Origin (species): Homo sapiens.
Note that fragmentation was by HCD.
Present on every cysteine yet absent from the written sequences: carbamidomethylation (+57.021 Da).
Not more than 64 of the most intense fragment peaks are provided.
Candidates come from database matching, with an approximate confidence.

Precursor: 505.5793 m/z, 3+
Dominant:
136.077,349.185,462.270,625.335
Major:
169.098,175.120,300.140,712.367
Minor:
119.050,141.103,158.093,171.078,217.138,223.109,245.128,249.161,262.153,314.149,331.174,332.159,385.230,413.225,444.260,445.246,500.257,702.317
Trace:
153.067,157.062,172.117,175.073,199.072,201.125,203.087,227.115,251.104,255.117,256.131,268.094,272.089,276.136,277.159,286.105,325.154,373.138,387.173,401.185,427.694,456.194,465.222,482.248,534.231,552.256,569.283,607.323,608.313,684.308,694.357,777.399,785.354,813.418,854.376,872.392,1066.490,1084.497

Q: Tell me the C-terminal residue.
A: Arginine, i.e. R.

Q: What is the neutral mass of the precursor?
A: By the relation M = (m/z − 1.00728) × 3, M is 1513.716 Da.

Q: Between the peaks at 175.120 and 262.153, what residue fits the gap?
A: The distance between the peaks is 87.033, which fits the residue mass of serine (S), 87.032.

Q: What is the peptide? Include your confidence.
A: PAMISSDTSYLSSR (prob. 99%)

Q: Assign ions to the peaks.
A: 136.077 imm Y | 141.103 a2 | 157.062 int SS-H2O | 158.093 y1-NH3 | 169.098 b2 | 175.073 int SS | 175.120 y1 | 201.125 int IS | 203.087 int AM | 223.109 int SY-CO | 245.128 y2-NH3 | 249.161 int YL-CO | 251.104 int SY | 262.153 y2 | 277.159 int YL | 300.140 b3 | 331.174 y3-H2O | 332.159 y3-NH3 | 349.185 y3 | 385.230 a4 | 413.225 b4 | 444.260 y4-H2O | 445.246 y4-NH3 | 462.270 y4 | 482.248 b5-H2O | 500.257 b5 | 569.283 b6-H2O | 607.323 y5-H2O | 608.313 y5-NH3 | 625.335 y5 | 684.308 b7-H2O | 694.357 y6-H2O | 702.317 b7 | 712.367 y6 | 785.354 b8-H2O | 813.418 y7 | 872.392 b9-H2O | 1084.497 y10-H2O

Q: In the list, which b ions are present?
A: b2, b3, b4, b5 and b7.

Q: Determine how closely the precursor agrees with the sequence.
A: From the calculated m/z, 505.5767, an error of +5.2 ppm follows.

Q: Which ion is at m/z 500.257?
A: Ion: b5. m/z: 500.257. Corresponds to the first 5 residues (PAMIS), charge 1+.

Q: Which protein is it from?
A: 1-aminocyclopropane-1-carboxylate synthase-like protein 1 (ACCS, Q96QU6), residues 53 to 66.